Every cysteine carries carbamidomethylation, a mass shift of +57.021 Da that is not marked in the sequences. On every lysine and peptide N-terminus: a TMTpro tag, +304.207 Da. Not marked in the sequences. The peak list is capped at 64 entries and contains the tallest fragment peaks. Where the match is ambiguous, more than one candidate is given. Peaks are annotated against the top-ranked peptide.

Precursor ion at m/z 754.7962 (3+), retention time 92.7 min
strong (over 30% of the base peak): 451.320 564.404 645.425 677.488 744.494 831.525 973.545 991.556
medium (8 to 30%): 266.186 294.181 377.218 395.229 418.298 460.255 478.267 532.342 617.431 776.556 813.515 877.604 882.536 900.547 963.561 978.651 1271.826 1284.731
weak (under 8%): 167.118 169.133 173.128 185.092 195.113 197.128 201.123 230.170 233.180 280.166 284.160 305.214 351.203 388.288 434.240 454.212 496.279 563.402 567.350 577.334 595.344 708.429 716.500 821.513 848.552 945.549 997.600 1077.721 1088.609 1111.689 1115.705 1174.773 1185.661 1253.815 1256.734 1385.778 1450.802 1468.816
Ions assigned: 167.118 [PP-CO internal], 169.133 [PV-CO internal], 173.128 [VT-CO internal], 195.113 [PP internal], 197.128 [PV internal], 201.123 [VT internal], 294.181 [PPV internal], 305.214 [tag ion], 395.229 [PPVT internal], 418.298 [b1], 451.320 [y1], 454.212 [CPPV internal], 496.279 [PPVTT internal], 532.342 [b2], 564.404 [y2], 595.344 [PPVTTV internal], 617.431 [a3], 645.425 [b3], 677.488 [y3], 716.500 [a4], 744.494 [b4], 776.556 [y4], 813.515 [b5-H2O], 831.525 [b5], 877.604 [y5], 963.561 [a6], 973.545 [b6-H2O], 978.651 [y6], 991.556 [b6], 1077.721 [y7], 1088.609 [b7], 1174.773 [y8], 1185.661 [b8], 1253.815 [y9-H2O], 1256.734 [a9], 1271.826 [y9], 1284.731 [b9], 1385.778 [b10], 1468.816 [b11-H2O]
ID: LNIVSCPPVTTVLIK
Confidence: secure
Modified residues: only the fixed ones
Molecular formula: C91[13C]14H182N20[15N]4O27S
Monoisotopic mass: 2261.3678 Da
Protein: Amyloid-beta A4 precursor protein-binding family A member 2 (Apba2, O35431)
Protein positions: 650-664
Species: Rattus norvegicus
Observed mass: 2261.367 Da
Order not shown by the fragments: none

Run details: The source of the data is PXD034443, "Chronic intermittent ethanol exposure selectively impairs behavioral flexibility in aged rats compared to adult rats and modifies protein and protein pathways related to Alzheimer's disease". The sample material stems from Rattus norvegicus. Experimental condition: material: hippocampus; time: aged (70 weeks old at start); tmt mix: ethanol gavage and water gavage rats; fraction: 22. Digestion: trypsin. Measurements were performed with Q Exactive HF as the instrument.